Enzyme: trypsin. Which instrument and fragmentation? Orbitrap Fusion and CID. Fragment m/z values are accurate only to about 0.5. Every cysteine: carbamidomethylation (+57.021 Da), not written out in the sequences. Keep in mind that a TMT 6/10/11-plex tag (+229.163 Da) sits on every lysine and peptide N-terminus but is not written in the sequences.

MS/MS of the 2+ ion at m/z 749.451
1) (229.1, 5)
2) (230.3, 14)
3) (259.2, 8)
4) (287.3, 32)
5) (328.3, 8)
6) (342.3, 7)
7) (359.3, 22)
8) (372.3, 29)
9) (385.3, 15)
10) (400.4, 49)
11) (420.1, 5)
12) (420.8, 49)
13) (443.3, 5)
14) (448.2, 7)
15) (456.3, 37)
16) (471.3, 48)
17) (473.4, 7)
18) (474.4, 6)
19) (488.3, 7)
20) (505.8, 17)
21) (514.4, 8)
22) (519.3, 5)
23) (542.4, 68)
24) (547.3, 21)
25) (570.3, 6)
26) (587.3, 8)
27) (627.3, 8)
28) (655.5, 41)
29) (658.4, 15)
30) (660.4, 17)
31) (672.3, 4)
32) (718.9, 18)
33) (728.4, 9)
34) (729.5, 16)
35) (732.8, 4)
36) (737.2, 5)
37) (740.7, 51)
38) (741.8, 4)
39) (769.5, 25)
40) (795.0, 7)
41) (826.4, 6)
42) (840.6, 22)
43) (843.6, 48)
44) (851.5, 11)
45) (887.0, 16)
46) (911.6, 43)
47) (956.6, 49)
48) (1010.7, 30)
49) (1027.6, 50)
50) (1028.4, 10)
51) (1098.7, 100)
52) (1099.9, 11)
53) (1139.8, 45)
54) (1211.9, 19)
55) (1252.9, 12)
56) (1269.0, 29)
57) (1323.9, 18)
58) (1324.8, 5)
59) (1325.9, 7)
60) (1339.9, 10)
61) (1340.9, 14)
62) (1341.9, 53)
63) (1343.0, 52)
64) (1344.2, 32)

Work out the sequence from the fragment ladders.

The 2+ precursor ion, m/z 749.451, has neutral mass 1496.887 Da.

From a start of water plus a proton (19.018), the y ions read from the C-terminal end:
y ion 359.3: +340.3 = residues not identified by this step
y ion 488.3: +129.0 = E
y ion 587.3: +99.0 = V
y ion 658.4: +71.1 = A
y ion 729.5: +71.1 = A
y ion 843.6: +114.1 = N
y ion 956.6: +113.0 = L/I
y ion 1027.6: +71.0 = A
y ion 1098.7: +71.1 = A
y ion 1211.9: +113.2 = L/I
Spacing between the final y ion and MH+: 286.0 = G with the terminal +229.16

The b ions, taken from the N-terminus, build up from a proton (1.007):
b1 287.3: +286.3 = G with the terminal +229.16
b2 400.4: +113.1 = L/I
b3 471.3: +70.9 = A
b4 542.4: +71.1 = A
b5 655.5: +113.1 = L/I
b6 769.5: +114.0 = N
b7 840.6: +71.1 = A
b8 911.6: +71.0 = A
b9 1010.7: +99.1 = V
b10 1139.8: +129.1 = E
b11 1252.9: +113.1 = L/I
b12 1323.9: +71.0 = A
From the last b ion to the whole peptide (MH+, less water): 156.0 = R

Spectrum assigned to GIAAINAAVELAR (calc. 1496.888 Da). Note that the steps do not separate L from I.

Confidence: near certain, 99%
Fragment assignments: 359.3: y3 | 488.3: y4 | 587.3: y5 | 658.4: y6 | 729.5: y7 | 843.6: y8 | 956.6: y9 | 1027.6: y10 | 1098.7: y11 | 1211.9: y12 | 287.3: b1 | 400.4: b2 | 471.3: b3 | 542.4: b4 | 655.5: b5 | 769.5: b6 | 840.6: b7 | 911.6: b8 | 1010.7: b9 | 1139.8: b10 | 1252.9: b11 | 1323.9: b12 | 229.1: y2-NH3 | 342.3: y3-NH3 | 570.3: y5-NH3 | 826.4: y8-NH3 | 259.2: a1 | 372.3: a2 | 443.3: a3 | 740.7: precursor-H2O++ | 1099.9: y11 iso1 | 1324.8: b12 iso1